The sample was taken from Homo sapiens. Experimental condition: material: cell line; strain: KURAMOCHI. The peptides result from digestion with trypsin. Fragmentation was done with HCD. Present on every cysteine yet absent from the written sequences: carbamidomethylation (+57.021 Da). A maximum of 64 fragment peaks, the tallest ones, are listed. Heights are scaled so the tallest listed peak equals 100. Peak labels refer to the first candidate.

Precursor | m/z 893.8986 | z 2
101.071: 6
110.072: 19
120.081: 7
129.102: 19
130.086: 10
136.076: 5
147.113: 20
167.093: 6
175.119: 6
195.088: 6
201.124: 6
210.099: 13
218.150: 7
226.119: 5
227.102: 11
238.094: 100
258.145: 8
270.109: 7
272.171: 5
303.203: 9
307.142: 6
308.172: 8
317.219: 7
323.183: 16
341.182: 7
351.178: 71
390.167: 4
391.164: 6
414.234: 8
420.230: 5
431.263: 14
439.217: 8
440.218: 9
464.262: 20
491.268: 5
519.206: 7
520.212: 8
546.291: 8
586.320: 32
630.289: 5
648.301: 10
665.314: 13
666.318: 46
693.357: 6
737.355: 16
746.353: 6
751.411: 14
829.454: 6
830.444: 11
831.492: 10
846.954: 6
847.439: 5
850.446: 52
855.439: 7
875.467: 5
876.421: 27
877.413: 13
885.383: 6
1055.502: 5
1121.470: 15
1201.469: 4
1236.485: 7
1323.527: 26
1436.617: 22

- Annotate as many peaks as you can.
  y1 +K 147.113, y2 +A 218.150, y3 +V 317.219, y6 +PGD 586.320, y7 +C 746.353, y11 1121.470, y13 +SD 1323.527, y14 +I 1436.617, b2 +(carb)-GH 238.094, b3 +I 351.178, b4 +I 464.262, b6 +SD 666.318, b11 1201.469, y1-H2O 129.102, y1-NH3 130.086, y2-NH3 201.124, y4-H2O 414.234, a2 210.099, a3 323.183, precursor-NH3++ 885.383, PGD internal 270.109, immonium H 110.072

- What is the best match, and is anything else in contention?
  (carb)-GHIISDGGCTCPGDVAK, 0.99

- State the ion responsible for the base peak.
  m/z 238.094: b2, the first 2 residues (GH), charge 1+.

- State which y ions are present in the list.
  y1, y2, y3, y6, y7, y11, y13 and y14.

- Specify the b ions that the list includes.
  b2, b3, b4, b6 and b11.